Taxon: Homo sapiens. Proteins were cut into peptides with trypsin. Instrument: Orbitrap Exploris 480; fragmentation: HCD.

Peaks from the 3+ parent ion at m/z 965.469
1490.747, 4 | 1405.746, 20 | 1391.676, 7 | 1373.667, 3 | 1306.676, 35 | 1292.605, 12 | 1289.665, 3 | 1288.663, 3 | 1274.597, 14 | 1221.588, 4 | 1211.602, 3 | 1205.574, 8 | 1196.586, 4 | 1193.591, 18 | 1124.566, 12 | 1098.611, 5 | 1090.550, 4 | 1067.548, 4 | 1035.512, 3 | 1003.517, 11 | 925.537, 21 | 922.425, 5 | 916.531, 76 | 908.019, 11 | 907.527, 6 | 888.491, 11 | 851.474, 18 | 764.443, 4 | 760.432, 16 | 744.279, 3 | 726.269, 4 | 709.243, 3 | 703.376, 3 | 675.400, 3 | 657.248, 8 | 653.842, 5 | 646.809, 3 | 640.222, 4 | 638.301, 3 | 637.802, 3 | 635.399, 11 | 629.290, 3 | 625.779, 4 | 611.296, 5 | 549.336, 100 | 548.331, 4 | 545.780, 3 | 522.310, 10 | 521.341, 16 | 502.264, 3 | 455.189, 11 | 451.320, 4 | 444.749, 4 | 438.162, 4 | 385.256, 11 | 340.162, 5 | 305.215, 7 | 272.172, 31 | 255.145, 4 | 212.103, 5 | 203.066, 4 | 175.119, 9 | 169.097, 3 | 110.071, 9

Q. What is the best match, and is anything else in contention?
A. (+304.21)-PFPNQDSDSVVLS(+79.97)GTDSELHIPR
Chance of being right: 99%
Other contenders: n/a

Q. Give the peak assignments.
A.
| m/z | ion |
|---|---|
| 175.119 | y1 |
| 272.172 | y2 |
| 385.256 | y3 |
| 522.310 | y4 |
| 635.399 | y5 |
| 764.443 | y6 |
| 851.474 | y7 |
| 1067.548 | y9 |
| 1124.566 | y10 |
| 549.336 | b2 |
| 760.432 | b4 |
| 888.491 | b5 |
| 1003.517 | b6 |
| 1090.550 | b7 |
| 1205.574 | b8 |
| 1292.605 | b9 |
| 1391.676 | b10 |
| 1490.747 | b11 |
| 255.145 | y2-NH3 |
| 1193.591 | y11-H3PO4 |
| 1306.676 | y12-H3PO4 |
| 653.842 | y12-H3PO4++ |
| 1405.746 | y13-H3PO4 |
| 703.376 | y13-H3PO4++ |
| 1274.597 | b9-H2O |
| 1373.667 | b10-H2O |
| 521.341 | a2 |
| 203.066 | int DS |
| 212.103 | int PN |
| 340.162 | int PNQ |
| 455.189 | int PNQD |
| 657.248 | int PNQDSD |
| 110.071 | immonium H |
| 305.215 | cleaved tag |

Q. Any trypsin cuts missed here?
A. Count: 0.